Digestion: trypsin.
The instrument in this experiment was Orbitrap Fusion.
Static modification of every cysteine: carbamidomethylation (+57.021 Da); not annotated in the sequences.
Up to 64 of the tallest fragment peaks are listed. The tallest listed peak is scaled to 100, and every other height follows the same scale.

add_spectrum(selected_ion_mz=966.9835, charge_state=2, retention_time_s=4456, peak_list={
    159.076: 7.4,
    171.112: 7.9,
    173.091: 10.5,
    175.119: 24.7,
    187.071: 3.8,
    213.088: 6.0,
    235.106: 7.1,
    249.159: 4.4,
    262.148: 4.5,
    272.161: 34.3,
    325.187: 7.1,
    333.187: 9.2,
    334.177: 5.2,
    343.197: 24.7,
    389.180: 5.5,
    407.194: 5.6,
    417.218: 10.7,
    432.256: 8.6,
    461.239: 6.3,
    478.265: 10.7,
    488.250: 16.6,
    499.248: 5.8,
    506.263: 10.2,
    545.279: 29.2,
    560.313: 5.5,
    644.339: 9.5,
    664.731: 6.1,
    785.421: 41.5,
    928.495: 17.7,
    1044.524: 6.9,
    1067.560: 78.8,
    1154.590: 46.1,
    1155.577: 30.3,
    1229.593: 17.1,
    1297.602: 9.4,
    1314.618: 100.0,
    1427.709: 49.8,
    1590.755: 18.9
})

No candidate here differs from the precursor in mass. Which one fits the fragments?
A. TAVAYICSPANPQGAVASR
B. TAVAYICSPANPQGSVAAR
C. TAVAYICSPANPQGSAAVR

A, that is, TAVAYICSPANPQGAVASR.

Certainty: very high
Peak annotations: int. AS at 159.076; int. AV at 171.112; b2 at 173.091; y1 at 175.119; int. AY at 235.106; y2 at 262.148; b3 at 272.161; b4-H2O at 325.187; y3 at 333.187; int. VAY at 334.177; b4 at 343.197; y4 at 432.256; a5 at 478.265; b5-H2O at 488.250; b5 at 506.263; y6 at 560.313; y8 at 785.421; y11 at 1067.560; y12 at 1154.590; y13-NH3 at 1297.602; y13 at 1314.618; y14 at 1427.709; y15 at 1590.755